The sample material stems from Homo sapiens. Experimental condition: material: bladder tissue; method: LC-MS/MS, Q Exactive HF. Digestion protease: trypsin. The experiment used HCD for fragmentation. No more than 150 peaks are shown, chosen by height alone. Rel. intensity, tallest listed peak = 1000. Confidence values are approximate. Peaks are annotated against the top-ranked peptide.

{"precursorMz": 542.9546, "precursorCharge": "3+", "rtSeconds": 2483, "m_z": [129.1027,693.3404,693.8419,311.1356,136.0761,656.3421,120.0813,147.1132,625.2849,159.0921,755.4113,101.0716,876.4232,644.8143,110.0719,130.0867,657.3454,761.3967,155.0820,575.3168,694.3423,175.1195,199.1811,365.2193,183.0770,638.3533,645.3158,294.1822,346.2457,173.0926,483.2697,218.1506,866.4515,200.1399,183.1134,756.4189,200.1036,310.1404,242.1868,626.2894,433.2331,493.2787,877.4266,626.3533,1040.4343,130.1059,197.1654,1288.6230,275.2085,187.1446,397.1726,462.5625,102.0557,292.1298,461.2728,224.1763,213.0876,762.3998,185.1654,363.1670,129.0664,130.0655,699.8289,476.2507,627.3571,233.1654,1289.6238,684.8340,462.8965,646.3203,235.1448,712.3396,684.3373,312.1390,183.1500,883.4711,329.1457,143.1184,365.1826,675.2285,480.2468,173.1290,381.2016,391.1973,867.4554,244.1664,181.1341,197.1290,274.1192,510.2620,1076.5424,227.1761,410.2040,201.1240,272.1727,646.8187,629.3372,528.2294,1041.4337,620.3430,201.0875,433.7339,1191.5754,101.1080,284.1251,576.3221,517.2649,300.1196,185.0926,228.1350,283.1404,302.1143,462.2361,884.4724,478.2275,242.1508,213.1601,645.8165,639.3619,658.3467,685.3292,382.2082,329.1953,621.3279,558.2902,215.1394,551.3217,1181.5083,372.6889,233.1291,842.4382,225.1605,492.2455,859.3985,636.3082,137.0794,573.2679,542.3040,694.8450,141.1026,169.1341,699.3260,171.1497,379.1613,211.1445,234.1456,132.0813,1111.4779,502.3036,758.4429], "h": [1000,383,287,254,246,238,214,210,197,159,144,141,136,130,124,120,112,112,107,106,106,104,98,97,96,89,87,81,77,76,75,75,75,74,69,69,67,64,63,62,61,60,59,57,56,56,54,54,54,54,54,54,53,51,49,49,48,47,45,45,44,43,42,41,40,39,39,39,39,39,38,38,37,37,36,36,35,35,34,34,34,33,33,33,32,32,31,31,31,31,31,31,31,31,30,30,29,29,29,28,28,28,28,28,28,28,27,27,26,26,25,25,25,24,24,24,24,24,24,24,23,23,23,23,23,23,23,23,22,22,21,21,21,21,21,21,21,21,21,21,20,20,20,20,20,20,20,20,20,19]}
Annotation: 147.11 y1+ +K, 275.21 y2+ +K, 346.25 y3+ +A, 461.27 y4+ +D, 575.32 y5+ +N, 761.40 y6+ +W, 381.20 y6++, 876.42 y7+ +D, 1076.54 y9+ +SL, 1191.58 y10+ +D, 1288.62 y11+ +P, 644.81 y11++, 693.34 y12++ +P, 462.56 y12+++, 242.19 b2+ +KL, 551.32 b5+ +PPD, 638.35 b6+ +S, 129.10 y1-H2O+, 130.09 y1-NH3+, 558.29 y5-NH3+, 372.69 y6-NH3++, 859.40 y7-NH3+, 684.34 y12-H2O++, 224.18 b2-H2O+, 225.16 b2-NH3+, 620.34 b6-H2O+, 621.33 b6-NH3+, 101.11 a1+, 300.12 int PDS, 310.14 int PPD, 397.17 int PPDS, 528.23 int PDSLD, 625.28 int PPDSLD, 159.09 immonium W, 130.11 y1-H2O+ iso1, 462.90 y12+++ iso1, 576.32 y5+ iso1, 626.29 int PPDSLD iso1, 639.36 b6+ iso1, 645.32 y11++ iso1, 645.82 y11++ iso2, 684.83 y12-H2O++ iso1, 693.84 y12++ iso1, 694.34 y12++ iso2, 694.85 y12++ iso3, 762.40 y6+ iso1, 877.43 y7+ iso1, 1289.62 y11+ iso1
Peptide call: KLPPDSLDWNDAKK (confident)
Chemical formula: C73H115N19O23 | Calculated mass: 1625.8413 Da | Mass error: +0.4 ppm | Matched intensity: 46% | Bonds covered: 12 of 13 | Protein's organism: Homo sapiens | Neutral mass: 1625.842 Da | Order not fixed by the main ion series: K1-L2